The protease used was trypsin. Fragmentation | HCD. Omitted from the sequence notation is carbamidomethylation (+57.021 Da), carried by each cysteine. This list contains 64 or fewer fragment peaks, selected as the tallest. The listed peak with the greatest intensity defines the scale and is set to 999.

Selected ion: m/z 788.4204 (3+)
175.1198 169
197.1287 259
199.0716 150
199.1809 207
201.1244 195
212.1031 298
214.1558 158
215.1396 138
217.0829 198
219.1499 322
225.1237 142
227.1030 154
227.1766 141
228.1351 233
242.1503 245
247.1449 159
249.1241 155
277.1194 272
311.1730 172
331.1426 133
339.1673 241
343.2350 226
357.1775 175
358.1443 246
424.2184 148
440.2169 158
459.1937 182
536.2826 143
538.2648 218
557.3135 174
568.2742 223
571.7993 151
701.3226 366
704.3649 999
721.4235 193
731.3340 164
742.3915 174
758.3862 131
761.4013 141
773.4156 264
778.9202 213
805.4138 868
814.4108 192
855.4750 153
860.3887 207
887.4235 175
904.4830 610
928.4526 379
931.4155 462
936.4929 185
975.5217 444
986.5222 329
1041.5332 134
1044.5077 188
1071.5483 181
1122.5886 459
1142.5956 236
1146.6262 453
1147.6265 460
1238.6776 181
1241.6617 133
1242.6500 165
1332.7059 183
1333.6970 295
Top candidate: LLCGLGAGLSEAVFAVTPMETVK
Confidence in the match: 0.99
Molecular formula: C105H175N25O32S2
Calculated monoisotopic mass: 2362.2276 Da
Cleavages seen: 11 of 22
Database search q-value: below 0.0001
Order taken from the database: C3-L5, G6-G8, S10-E11, P18-K23
What each peak is: 704.3649 -> y6 | 805.4138 -> y7 | 904.4830 -> y8 | 975.5217 -> y9 | 1122.5886 -> y10 | 227.1766 -> b2 | 557.3135 -> b5 | 742.3915 -> b8 | 855.4750 -> b9 | 1071.5483 -> b11 | 1142.5956 -> b12 | 1241.6617 -> b13 | 199.1809 -> a2 | 228.1351 -> internal-GLG | 331.1426 -> internal-LCG | 358.1443 -> internal-PME | 459.1937 -> internal-TPME
Probably co-isolated: QLDAPLFTVWLDR (2+, m/z 787.43): 175.1198 -> y1 | 242.1503 -> b2 | 357.1775 -> b3 | 936.4929 -> y7 | 1146.6262 -> y9 | 1332.7059 -> y11